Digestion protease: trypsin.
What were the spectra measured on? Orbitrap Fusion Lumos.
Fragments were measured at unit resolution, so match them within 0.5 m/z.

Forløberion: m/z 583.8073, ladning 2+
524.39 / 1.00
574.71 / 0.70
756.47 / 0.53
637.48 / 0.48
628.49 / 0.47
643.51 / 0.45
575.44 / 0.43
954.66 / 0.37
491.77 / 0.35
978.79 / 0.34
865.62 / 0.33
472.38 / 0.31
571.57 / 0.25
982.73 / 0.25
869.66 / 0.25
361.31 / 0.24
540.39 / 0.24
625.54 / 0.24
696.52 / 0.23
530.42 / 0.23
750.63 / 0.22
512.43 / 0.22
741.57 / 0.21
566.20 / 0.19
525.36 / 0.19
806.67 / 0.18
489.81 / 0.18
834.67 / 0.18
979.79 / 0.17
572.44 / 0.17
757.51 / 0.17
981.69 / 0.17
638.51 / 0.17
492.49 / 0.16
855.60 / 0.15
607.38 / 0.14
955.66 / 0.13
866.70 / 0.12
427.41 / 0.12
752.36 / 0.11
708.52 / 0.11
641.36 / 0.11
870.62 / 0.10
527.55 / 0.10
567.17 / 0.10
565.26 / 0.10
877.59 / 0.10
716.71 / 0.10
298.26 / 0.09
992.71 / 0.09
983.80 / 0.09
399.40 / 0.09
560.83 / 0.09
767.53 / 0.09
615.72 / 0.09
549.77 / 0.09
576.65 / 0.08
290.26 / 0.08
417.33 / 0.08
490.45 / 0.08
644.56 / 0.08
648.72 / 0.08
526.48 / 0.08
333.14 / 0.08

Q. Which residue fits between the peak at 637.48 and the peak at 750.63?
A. The difference is 113.15, which corresponds to leucine or isoleucine (L/I), residue mass 113.08.

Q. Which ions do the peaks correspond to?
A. y2 +DR at 290.26; y3 +A at 361.31; y4 +Y at 524.39; y5 +L at 637.48; y6 +L at 750.63; y7 +D at 865.62; y8 +L at 978.79; y9^2 +T at 540.39; b4 at 417.33; b5 +L at 530.42; b6 +L at 643.51; b7 +Y at 806.67; b8 +A at 877.59; b9 +D at 992.71; b4-H2O at 399.40; b5-H2O at 512.43; b6-H2O at 625.54; precursor-H2O^2 at 574.71; y4 isotope at 525.36; y5 isotope at 638.51; b6 isotope at 644.56; y7 isotope at 866.70; y8 isotope at 979.79

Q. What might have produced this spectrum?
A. STLDLLYADR (confidence 99%)

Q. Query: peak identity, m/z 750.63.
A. The signal at m/z 750.63 corresponds to y6, namely the last 6 residues (LLYADR), charge 1+.